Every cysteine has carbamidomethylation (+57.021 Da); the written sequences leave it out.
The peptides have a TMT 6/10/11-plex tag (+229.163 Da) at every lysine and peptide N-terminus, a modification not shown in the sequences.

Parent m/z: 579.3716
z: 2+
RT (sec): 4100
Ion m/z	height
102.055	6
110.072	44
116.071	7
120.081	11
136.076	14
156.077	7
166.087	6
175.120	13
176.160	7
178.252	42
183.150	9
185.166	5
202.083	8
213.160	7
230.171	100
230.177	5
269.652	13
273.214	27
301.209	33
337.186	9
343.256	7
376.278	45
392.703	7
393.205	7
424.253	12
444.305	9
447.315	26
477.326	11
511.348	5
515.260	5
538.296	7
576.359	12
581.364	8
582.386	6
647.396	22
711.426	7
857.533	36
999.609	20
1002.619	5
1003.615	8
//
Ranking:
  APLAEAK	confident, 98%
Elemental formula: C47[13C]8H94N10[15N]2O14
Intensity explained: 51%
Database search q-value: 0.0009
Taxon: Desulfitobacterium hafniense
Precursor neutral mass: 1156.729 Da
Peak labels:
376.278 y(1) +K
447.315 y(2) +A
576.359 y(3) +E
647.396 y(4) +A
857.533 y(6) +PL
301.209 b(1) +A
511.348 b(3) +PL
582.386 b(4) +A
711.426 b(5) +E
273.214 a(1)
102.055 imm E
230.171 cleaved tag

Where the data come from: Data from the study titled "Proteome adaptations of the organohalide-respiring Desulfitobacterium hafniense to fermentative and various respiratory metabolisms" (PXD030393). Organism: Desulfitobacterium hafniense DCB-2. Experimental condition: strain: DCB-2; material: cells; extract: OFF-Gel peptide fraction; fraction: 05. Digestion of the proteins employed trypsin. The measurements used Orbitrap Fusion Lumos as the mass spectrometer and HCD for fragmentation.